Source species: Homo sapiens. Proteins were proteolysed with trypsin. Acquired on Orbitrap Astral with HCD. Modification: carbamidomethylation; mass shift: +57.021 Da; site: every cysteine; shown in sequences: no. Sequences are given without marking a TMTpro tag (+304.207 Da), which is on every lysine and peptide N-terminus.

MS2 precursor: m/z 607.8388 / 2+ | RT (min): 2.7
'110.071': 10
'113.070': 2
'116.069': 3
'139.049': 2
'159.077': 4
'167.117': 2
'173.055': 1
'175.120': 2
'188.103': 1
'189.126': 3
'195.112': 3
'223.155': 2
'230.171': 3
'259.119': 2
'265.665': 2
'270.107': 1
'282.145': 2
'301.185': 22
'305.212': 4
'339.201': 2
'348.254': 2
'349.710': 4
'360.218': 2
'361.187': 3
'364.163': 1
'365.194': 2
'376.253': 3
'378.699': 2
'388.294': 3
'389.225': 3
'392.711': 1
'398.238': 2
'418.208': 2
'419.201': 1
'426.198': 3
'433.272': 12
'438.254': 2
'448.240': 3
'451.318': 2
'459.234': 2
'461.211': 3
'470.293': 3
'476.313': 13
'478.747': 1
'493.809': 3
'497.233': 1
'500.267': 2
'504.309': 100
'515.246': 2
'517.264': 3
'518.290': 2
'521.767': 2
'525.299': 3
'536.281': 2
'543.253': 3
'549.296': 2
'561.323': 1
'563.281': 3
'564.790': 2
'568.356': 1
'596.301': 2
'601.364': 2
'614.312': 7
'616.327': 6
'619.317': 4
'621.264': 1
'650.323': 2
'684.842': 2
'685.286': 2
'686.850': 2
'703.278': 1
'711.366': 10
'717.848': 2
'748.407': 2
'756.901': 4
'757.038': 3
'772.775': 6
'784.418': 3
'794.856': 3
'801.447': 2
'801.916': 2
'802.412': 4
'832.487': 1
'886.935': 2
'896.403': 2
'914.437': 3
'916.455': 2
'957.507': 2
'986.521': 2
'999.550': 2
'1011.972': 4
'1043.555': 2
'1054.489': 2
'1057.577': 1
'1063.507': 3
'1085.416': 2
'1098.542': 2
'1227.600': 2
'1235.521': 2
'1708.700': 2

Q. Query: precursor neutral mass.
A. By the relation M = (m/z − 1.00728) × 2, M is 1213.663 Da.

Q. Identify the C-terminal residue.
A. V = valine.

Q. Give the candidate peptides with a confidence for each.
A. AGAPPPSGSAV
Probability: 0.99

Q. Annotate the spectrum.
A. int. SA 159.077, int. PP-CO 167.117, y2 189.126, int. PP 195.112, int. PPS 282.145, intact tag 305.212, a1 348.254, b1 376.253, int. PPSGS 426.198, b2 433.272, a3 476.313, int. PPSGSA 497.233, b3 504.309, y6 517.264, y7-H2O 596.301, b4 601.364, y7 614.312, y8 711.366

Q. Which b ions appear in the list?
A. b1, b2, b3 and b4.

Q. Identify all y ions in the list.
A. y2, y6, y7 and y8.